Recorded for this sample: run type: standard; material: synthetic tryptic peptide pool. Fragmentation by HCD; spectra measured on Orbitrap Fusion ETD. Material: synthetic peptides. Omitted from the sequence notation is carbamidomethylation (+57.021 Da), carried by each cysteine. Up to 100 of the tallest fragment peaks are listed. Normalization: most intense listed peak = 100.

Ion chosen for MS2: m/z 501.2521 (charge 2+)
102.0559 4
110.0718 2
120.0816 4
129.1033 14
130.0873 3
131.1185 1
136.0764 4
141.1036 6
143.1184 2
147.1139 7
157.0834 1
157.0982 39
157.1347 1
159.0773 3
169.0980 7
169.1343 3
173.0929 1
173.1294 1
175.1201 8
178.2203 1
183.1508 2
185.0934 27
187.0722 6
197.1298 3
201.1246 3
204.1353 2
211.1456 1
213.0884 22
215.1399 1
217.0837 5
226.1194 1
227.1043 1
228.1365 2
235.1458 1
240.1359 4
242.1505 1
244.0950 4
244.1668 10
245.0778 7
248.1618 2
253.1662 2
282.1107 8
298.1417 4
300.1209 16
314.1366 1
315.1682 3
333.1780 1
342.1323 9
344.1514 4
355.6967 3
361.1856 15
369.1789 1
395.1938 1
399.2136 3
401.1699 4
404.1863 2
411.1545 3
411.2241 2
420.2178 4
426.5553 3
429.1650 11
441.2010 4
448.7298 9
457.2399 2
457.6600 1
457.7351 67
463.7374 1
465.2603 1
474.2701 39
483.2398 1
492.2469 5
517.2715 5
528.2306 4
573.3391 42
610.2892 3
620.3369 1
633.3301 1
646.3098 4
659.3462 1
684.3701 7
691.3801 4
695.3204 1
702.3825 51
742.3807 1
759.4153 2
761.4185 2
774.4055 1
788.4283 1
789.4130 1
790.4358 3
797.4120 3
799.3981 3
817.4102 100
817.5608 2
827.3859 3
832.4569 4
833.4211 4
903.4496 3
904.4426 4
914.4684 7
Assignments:
| m/z | ion |
|---|---|
| 361.19 | y3 +REG |
| 474.27 | y4 +L |
| 573.34 | y5 +V |
| 702.38 | y6 +E |
| 817.41 | y7 +D |
| 914.47 | y8 +P |
| 457.74 | y8²⁺ |
| 185.09 | b2 +SP |
| 300.12 | b3 +D |
| 429.17 | b4 +E |
| 528.23 | b5 +V |
| 399.21 | b7²⁺ +LR |
| 463.74 | b8²⁺ +E |
| 187.07 | y2-H2O |
| 457.24 | y4-NH3 |
| 684.37 | y6-H2O |
| 799.40 | y7-H2O |
| 448.73 | y8-H2O²⁺ |
| 282.11 | b3-H2O |
| 411.15 | b4-H2O |
| 157.10 | a2 |
| 401.17 | a4 |
| 492.25 | precursor-H2O²⁺ |
| 213.09 | int PD |
| 217.08 | int DE-CO |
| 245.08 | int DE |
| 342.13 | int PDE |
| 344.15 | int DEV |
| 441.20 | int PDEV |
| 102.06 | imm. E |
Putative peptide: SPDEVLREG (99%)
PTMs: none
Mass error: +7.1 ppm
Precursor neutral mass: 1000.490 Da